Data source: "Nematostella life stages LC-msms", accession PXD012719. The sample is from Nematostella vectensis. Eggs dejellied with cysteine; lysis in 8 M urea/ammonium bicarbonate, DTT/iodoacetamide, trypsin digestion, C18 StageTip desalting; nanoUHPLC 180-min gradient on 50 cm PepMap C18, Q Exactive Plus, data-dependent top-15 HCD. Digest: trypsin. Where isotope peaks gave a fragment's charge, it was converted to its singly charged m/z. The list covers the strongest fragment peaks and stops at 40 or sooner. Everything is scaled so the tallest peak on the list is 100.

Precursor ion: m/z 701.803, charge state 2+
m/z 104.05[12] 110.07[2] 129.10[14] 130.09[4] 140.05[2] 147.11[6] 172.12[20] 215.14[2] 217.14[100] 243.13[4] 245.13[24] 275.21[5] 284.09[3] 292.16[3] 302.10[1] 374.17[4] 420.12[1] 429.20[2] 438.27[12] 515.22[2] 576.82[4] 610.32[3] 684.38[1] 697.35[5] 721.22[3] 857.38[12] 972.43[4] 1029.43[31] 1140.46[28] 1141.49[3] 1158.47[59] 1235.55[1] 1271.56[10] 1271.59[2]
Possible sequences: {"MIEGDC(+57.02)SGDYKK": "99%"}
PTMs: carbamidomethylation on C6 | Elemental formula: C57H91N15O22S2 | Backbone bonds with an ion: 9 of 11 | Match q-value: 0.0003 | Protein: Annexin (NEMVEDRAFT_v1g195888, A7T6G0) | Taxon: Nematostella vectensis | Order taken from the database: G4-D5, G8-D9
Peak identities:
y1: 147.11
y2: 275.21
y3: 438.27
y5: 610.32
y6: 697.35
y7: 857.38
y7^2: 429.20
y9: 1029.43
y9^2: 515.22
y10: 1158.47
y11: 1271.56
b2: 245.13
b3: 374.17
y1-H2O: 129.10
y1-NH3: 130.09
y10-H2O: 1140.46
a2: 217.14
internal IE-CO: 215.14
internal IE: 243.13
internal EGD-H2O: 284.09
internal YK: 292.16
internal EGD: 302.10
internal GDC(+57.02)S: 420.12
immonium M: 104.05